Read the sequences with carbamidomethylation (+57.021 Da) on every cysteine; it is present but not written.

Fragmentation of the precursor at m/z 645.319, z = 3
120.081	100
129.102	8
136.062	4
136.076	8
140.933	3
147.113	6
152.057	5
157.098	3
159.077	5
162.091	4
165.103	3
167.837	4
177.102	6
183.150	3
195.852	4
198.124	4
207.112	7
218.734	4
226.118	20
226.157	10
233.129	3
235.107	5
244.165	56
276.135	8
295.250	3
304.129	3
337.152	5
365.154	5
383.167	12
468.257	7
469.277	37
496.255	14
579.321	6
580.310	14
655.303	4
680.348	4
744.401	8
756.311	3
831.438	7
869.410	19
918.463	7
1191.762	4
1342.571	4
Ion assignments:
m/z 147.113: y1+
m/z 244.165: y2+
m/z 469.277: y4+
m/z 744.401: y6+
m/z 831.438: y7+
m/z 918.463: y8+
m/z 159.077: b2+
m/z 383.167: b4+
m/z 496.255: b5+
m/z 869.410: b10+
m/z 129.102: y1-H2O+
m/z 226.157: y2-H2O+
m/z 580.310: y5-NH3+
m/z 365.154: b4-H2O+
m/z 468.257: a5+
m/z 198.124: int. QP-CO
m/z 207.112: int. FS-CO
m/z 226.118: int. QP
m/z 235.107: int. FS
m/z 276.135: int. FQ
m/z 120.081: immonium F
Sequence: TGSHITTGGGFSSFQPQPK, 0.99
Molecular formula: C85H128N24O28
Calculated mass: 1932.9330 Da
Explained intensity: 80%
Bond coverage: 10 of 18
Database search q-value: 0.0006
Protein match: Peptidase S53 domain-containing protein (PROFUN_14713, A0A2P6MZ51)
Residues: 533-551
Observed mass: 1932.935 Da

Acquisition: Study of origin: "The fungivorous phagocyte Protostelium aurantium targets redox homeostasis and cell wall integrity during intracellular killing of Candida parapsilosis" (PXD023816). The study's record names Lodderomyces parapsilosis and Planoprotostelium fungivorum. The sample: material: amoeba trophozoite cytoplasmic granules; medium: 2 mM phosphate buffer with Candida parapsilosis as food; extract: 2% acetic acid extract of membrane pellet, 10 kDa concentrated. The protein sample was treated with trypsin for digestion. Analysis was carried out on Q Exactive HF.